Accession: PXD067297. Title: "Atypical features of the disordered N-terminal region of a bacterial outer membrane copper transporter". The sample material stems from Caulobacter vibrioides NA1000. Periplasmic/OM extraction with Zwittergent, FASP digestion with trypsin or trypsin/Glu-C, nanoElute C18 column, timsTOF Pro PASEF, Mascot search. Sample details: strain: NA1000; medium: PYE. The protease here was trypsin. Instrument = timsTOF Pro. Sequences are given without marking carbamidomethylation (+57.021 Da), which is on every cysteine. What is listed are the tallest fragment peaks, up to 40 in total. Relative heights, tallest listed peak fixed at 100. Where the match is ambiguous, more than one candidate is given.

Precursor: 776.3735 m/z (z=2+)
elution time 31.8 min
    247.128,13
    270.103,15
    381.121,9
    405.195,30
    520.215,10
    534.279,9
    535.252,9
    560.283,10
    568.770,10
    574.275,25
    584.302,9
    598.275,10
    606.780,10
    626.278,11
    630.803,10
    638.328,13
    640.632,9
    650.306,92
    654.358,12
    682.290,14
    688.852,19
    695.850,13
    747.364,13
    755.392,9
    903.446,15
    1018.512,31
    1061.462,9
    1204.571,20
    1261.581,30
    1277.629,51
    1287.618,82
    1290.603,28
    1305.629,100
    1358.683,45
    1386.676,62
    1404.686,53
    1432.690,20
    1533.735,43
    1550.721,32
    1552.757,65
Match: GYCLRPTGLEGTVE
Probability: 99%
Elemental formula: C66H106N18O23S
Theoretical neutral mass: 1550.7399 Da
Error: -4.8 ppm
Explained intensity: 54%
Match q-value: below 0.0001
Source protein: Lipoprotein (CCNA_03167, A0A0H3CCJ3)
Residues: 217-230
Precursor neutral mass: 1550.732 Da
Cleavage: one end was not made by the enzyme
Order not shown by the fragments: G1-C3, L4-R5, T7-L9
Fragment matches:
    247.128,13 (y2)
    270.103,15 (unknown)
    381.121,9 (b3)
    405.195,30 (y4)
    520.215,10 (unknown)
    534.279,9 (unknown)
    535.252,9 (unknown)
    560.283,10 (unknown)
    568.770,10 (unknown)
    574.275,25 (b10^2+)
    584.302,9 (unknown)
    598.275,10 (unknown)
    606.780,10 (unknown)
    626.278,11 (unknown)
    630.803,10 (unknown)
    638.328,13 (unknown)
    640.632,9 (unknown)
    650.306,92 (b5)
    654.358,12 (unknown)
    682.290,14 (unknown)
    688.852,19 (unknown)
    695.850,13 (unknown)
    747.364,13 (b6)
    755.392,9 (unknown)
    903.446,15 (unknown)
    1018.512,31 (b9)
    1061.462,9 (unknown)
    1204.571,20 (b11)
    1261.581,30 (unknown)
    1277.629,51 (a12)
    1287.618,82 (b12-H2O)
    1290.603,28 (unknown)
    1305.629,100 (b12)
    1358.683,45 (unknown)
    1386.676,62 (b13-H2O)
    1404.686,53 (b13)
    1432.690,20 (unknown)
    1533.735,43 (unknown)
    1550.721,32 (unknown)
    1552.757,65 (unknown)